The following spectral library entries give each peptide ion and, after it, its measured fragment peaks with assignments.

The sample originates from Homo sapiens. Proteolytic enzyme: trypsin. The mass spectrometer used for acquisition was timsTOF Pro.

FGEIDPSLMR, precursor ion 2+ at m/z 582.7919
	240.101	1.7
	252.113	1.8
	300.122	2.2 "internal DPS"
	302.170	2.3 "y5²⁺"
	306.142	2.7 "a3"
	306.160	1.9 "y2"
	334.140	17.7 "b3"
	346.197	2.0
	362.199	2.0
	395.191	2.5
	403.714	2.2
	415.184	2.0 "internal GEID"
	417.208	2.2
	419.238	7.5
	422.174	1.9
	482.216	2.9
	484.265	2.0
	489.253	2.1 "y4-NH3"
	500.227	1.8
	506.275	2.8 "y4"
	508.288	1.8
	517.223	2.2
	528.286	4.6
	529.278	2.9
	535.233	3.7
	543.299	1.8
	557.260	2.2
	568.296	1.8
	573.818	1.8
	585.317	5.2 "y5-H2O"
	586.301	3.4 "y5-NH3"
	587.313	1.7
	603.329	100.0 "y5"
	613.307	7.2
	631.264	2.7
	632.242	1.7
	634.340	2.1
	641.361	5.1
	643.276	3.4
	649.279	2.3
	657.414	1.7
	682.343	2.7
	696.359	1.8
	703.358	2.2
	718.359	45.9 "y6"
	726.416	2.0
	730.312	7.8
	730.395	1.7
	744.347	1.9
	760.396	1.8
	770.405	7.3
	795.427	5.2
	796.346	4.8
	797.420	1.9
	831.440	26.8 "y7"
	850.426	1.7
	852.397	2.0
	866.470	5.1
	868.464	2.5
	891.414	1.7
	905.501	6.8
	910.428	2.1
	960.476	8.2 "y8"
	1017.505	23.5 "y9"
Match confidence: 0.99

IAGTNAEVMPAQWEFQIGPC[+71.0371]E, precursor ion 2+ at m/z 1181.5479
	272.108	9.1 "internal PC[+71.0371]"
	322.109	16.3 "y2"
	323.107	9.1
	329.128	7.9 "internal GPC[+71.0371]"
	419.163	38.9 "y3"
	420.161	11.5
	464.228	8.6
	476.181	100.0 "y4"
	541.305	8.6
	549.254	10.1
	572.271	8.4
	585.322	7.2
	589.266	33.9 "y5"
	641.270	7.2
	657.319	9.4 "b7"
	674.368	12.4
	686.828	9.5
	687.319	8.2
	698.333	9.1
	703.373	19.1
	717.323	22.2 "y6"
	753.349	10.7
	756.392	37.1 "b8"
	757.318	9.2
	773.279	9.7
	773.367	13.3
	775.345	7.1
	807.362	7.2
	857.410	7.5
	864.407	9.1 "y7"
	865.398	11.5
	871.397	11.5
	887.397	7.4
	887.431	63.2 "b9"
	907.409	9.0
	919.424	24.8
	948.490	15.1
	966.503	9.7
	967.503	18.7
	968.502	25.6
	980.467	15.0
	985.625	7.4
	993.429	9.6 "y8"
	1000.482	10.4
	1018.447	12.2
	1056.527	7.8
	1074.996	8.2
	1125.531	17.6
	1131.544	8.3
	1157.597	10.0
	1172.528	15.9 "precursor-H2O²⁺"
	1172.554	13.7
	1173.059	32.3
	1183.598	9.7 "b12"
	1184.561	7.7
	1239.697	11.7
	1255.592	7.4
	1281.614	9.4
	1393.646	7.9
	1394.654	27.9
	1442.662	7.7
	1475.666	23.8 "y12"
	1476.649	20.2
	1606.696	8.6 "y13"
Match confidence: 0.99

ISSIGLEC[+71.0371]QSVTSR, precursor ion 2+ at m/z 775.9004
	230.116	25.4
	270.146	38.1 "b3-H2O"
	303.202	9.3
	344.159	15.8
	345.179	8.9 "internal SSIG"
	363.200	19.7 "y3"
	373.246	12.1
	392.146	17.7
	404.256	14.4
	405.144	26.2
	406.190	9.9
	416.287	9.3
	458.262	14.6 "b5"
	462.268	11.3 "y4"
	487.227	10.7
	489.249	9.4
	491.285	39.9
	518.229	14.0
	549.305	26.5 "y5"
	567.284	10.2
	571.840	14.5
	587.304	10.5
	603.337	44.8
	606.280	14.6
	624.330	9.8
	630.835	10.6
	632.257	9.6
	632.319	35.6 "y11²⁺"
	652.344	11.9
	660.355	14.1
	667.339	17.9
	677.357	32.1 "y6"
	692.320	9.9
	723.367	10.6
	754.824	9.0
	760.451	16.1
	761.464	18.9
	767.384	8.8 "precursor-NH3²⁺"
	768.402	11.1
	778.373	9.9
	788.363	19.2
	794.403	20.8
	831.456	50.9
	843.463	16.6
	851.405	76.6 "y7"
	853.404	17.9
	861.502	19.5
	862.511	33.4
	894.481	11.3
	922.464	8.9
	946.483	22.2
	951.475	9.9
	960.574	8.9
	961.582	17.8
	980.446	64.1 "y8"
	995.542	27.8
	1036.508	17.5
	1047.532	36.9
	1133.548	9.4
	1150.552	100.0 "y10"
	1205.657	20.8
	1206.659	29.3
	1247.645	9.2
	1350.646	10.6
Match confidence: 0.99